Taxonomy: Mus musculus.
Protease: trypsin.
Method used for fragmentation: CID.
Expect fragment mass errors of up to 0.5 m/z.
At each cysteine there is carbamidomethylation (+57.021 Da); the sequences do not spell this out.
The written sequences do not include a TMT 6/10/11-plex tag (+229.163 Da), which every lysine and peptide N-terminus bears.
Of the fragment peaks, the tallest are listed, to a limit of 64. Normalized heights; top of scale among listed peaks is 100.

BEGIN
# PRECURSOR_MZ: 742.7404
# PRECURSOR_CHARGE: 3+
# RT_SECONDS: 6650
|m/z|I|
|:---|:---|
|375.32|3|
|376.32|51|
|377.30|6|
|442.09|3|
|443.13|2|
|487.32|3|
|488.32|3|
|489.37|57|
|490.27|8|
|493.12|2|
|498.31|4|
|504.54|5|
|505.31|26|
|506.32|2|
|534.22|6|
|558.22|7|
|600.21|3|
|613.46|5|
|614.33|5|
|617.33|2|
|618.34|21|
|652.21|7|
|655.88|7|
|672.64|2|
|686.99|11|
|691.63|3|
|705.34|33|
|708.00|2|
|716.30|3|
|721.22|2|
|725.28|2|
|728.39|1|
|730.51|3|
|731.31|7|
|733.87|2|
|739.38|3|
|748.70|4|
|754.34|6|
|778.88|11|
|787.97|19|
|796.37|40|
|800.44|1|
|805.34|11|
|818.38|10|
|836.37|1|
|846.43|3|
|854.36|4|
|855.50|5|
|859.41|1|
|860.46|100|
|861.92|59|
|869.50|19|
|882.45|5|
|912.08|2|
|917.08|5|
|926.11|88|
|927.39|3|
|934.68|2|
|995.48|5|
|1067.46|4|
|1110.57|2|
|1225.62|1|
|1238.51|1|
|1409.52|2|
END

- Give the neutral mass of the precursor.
  From (m/z − 1.00728) × 3 we get 2225.199 Da.

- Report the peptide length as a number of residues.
  15 residues.

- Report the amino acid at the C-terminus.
  Lysine, symbol K.

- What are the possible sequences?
  LTNPVQLDDFDSYIK - 99%

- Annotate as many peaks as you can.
  376.32 y(1) | 489.37 y(2) | 652.21 y(3) | 739.38 y(4) | 854.36 y(5) | 558.22 b(3) | 754.34 b(5) | 882.45 b(6) | 995.48 b(7) | 498.31 b(7)++ | 1110.57 b(8) | 1225.62 b(9) | 613.46 b(9)++ | 686.99 b(10)++ | 787.97 b(12)++ | 869.50 b(13)++ | 926.11 b(14)++ | 778.88 b(12)-H2O++ | 860.46 b(13)-H2O++ | 917.08 b(14)-H2O++ | 377.30 y(1) M+1 | 490.27 y(2) M+1

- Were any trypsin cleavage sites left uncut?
  No, none.